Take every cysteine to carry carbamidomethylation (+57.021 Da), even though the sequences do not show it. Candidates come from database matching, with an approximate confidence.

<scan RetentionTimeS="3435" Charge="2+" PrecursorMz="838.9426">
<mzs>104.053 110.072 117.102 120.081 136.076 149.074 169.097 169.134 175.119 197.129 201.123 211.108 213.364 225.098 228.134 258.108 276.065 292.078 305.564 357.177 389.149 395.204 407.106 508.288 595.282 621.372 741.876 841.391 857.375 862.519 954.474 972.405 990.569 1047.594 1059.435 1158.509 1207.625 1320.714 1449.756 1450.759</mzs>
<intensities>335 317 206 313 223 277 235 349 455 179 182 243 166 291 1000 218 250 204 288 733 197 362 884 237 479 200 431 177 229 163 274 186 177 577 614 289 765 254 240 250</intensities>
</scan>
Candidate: VQELCGGALQLLGYR [99%]
Modifications: only the fixed ones | Chemical formula: C73H121N21O22S | Monoisotopic mass: 1675.8716 Da | Bonds covered: 10 of 14 | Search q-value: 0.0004 | Protein's organism: Mus musculus | Stretches of unproven order: V1-Q2, G7-A8, L9-Q10, G13-Y14
Marked peaks: Imm-Y 136.076, y1 175.119, b2-NH3 211.108, b2 228.134, int. QE 258.108, b3 357.177, y3 395.204, y4 508.288, y5 621.372, y7 862.519, y9 990.569, y10 1047.594, y11 1207.625, y12 1320.714, y13 1449.756, y13 isotope 1450.759

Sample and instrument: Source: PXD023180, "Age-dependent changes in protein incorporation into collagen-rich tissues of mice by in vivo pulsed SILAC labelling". The specimen is from Mus musculus. Sample conditions: treatment: pulsed SILAC heavy lysine diet. Digestion of the proteins employed trypsin. Fragmentation was carried out by HCD.